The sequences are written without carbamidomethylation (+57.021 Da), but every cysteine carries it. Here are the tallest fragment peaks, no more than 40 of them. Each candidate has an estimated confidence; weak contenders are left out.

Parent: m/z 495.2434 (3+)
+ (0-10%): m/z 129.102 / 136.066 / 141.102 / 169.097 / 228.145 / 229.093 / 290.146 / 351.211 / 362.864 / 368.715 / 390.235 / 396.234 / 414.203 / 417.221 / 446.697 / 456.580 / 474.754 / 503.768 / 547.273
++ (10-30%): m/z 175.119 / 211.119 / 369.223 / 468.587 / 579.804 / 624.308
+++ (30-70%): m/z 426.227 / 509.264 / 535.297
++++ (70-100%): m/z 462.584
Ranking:
#1 ARPAPSRDPS(+79.97)PPR [high, 99%]
Calculated mass: 1482.7093 Da
Bonds covered: 7 of 12
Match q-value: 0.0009
Peak labels: p-98^3 = 462.584 | b8^2 = 426.227 | b10-98^2 = 509.264 | y5-98 = 535.297 | y11-98^2 = 579.804 | y3 = 369.223 | b2-17 = 211.119 | y1 = 175.119 | PAPSRD internal = 624.308 | b2 = 228.145 | b7^2 = 368.715 | PA internal = 169.097 | b4 = 396.234 | b8-18^2 = 417.221 | y3-18 = 351.211 | b9^2 = 474.754 | PA-28 internal = 141.102

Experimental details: Species of origin: Homo sapiens. Experimental condition: material: cancer cell line. The proteins had been digested by trypsin. Data acquired on Q Exactive Plus.